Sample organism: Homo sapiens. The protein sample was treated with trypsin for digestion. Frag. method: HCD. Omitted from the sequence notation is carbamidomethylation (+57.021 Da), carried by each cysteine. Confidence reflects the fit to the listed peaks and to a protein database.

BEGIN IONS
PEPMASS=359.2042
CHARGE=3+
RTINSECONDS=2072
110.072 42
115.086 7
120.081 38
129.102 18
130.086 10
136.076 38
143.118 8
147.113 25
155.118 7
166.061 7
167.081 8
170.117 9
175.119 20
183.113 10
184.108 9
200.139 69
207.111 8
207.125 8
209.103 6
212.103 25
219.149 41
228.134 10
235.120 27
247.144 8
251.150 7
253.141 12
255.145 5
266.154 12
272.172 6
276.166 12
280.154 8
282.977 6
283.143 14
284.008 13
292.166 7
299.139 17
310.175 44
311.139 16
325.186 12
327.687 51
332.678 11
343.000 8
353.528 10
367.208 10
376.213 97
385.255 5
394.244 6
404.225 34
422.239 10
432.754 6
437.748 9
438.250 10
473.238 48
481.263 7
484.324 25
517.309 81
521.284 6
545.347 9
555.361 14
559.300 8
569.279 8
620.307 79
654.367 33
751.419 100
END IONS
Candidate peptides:
  PNIPHLQTR 0.99
Molecular formula: C47H78N16O13; Theoretical neutral mass: 1074.5934 Da; Precursor error: -2.5 ppm; Explained intensity: 52%; Cleavages seen: 7 of 8; Organism: Homo sapiens; Measured neutral mass: 1074.591 Da; Residues whose order the peaks leave open: P1-N2
Assignments: 175.12 = y1+ | 276.17 = y2+ | 404.23 = y3+ | 517.31 = y4+ | 654.37 = y5+ | 327.69 = y5++ | 751.42 = y6+ | 376.21 = y6++ | 432.75 = y7++ | 212.10 = b2+ | 325.19 = b3+ | 422.24 = b4+ | 559.30 = b5+ | 280.15 = b5++ | 367.21 = y6-H2O++ | 481.26 = y8-NH3++ | 184.11 = a2+ | 394.24 = a4+ | 353.53 = p-NH3+++ | 200.14 = int. NI-CO | 207.13 = int. PH-CO | 228.13 = int. NI | 235.12 = int. PH | 251.15 = int. HL | 110.07 = Imm-H